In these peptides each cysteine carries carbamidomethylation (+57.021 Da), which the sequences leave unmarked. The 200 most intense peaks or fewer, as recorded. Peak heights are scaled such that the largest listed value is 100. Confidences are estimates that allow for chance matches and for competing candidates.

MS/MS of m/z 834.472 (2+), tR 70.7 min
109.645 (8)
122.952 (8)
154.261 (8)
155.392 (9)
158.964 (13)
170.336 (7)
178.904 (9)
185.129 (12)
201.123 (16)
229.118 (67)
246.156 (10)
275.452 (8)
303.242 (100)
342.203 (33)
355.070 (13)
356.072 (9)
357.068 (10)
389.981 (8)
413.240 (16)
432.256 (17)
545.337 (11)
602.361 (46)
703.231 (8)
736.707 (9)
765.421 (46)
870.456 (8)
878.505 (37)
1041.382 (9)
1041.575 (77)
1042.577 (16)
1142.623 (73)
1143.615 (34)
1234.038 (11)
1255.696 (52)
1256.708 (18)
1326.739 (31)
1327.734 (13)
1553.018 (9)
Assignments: 432.256 is y4, 545.337 is y5, 602.361 is y6, 765.421 is y7, 878.505 is y8, 1041.575 is y9, 1142.623 is y10, 1255.696 is y11, 1326.739 is y12, 229.118 is b2, 342.203 is b3, 413.240 is b4, 201.123 is a2, 185.129 is IA internal, 1042.577 is y9 13C, 1256.708 is y11 13C, 1327.734 is y12 13C
Matches: {"VEIALTYLYGIGLSR": "very high, 99%"}
Modifications: none; Elemental formula: C78H126N18O22; Intensity explained: 65%; Backbone bonds with an ion: 10 of 14; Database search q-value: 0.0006; Taxon: Synechocystis sp.; Observed mass: 1666.929 Da

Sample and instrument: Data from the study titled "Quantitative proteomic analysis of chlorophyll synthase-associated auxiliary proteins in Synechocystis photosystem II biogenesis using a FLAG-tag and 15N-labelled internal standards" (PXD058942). This one is from Synechocystis sp. PCC 6803. Sample details: strain: FLAG-ChlG/ΔchlG/ΔhliC; genotype: FLAG-tagged ChlG, chlG deletion, hliC knockout; material: thylakoid membranes; treatment: high light (300 µmol photons m-2 s-1); time: 2 h high light; medium: BG11; extract: anti-FLAG pulldown of FLAG-ChlG complexes. enzyme=trypsin. Mass spectrometer used: Q Exactive HF.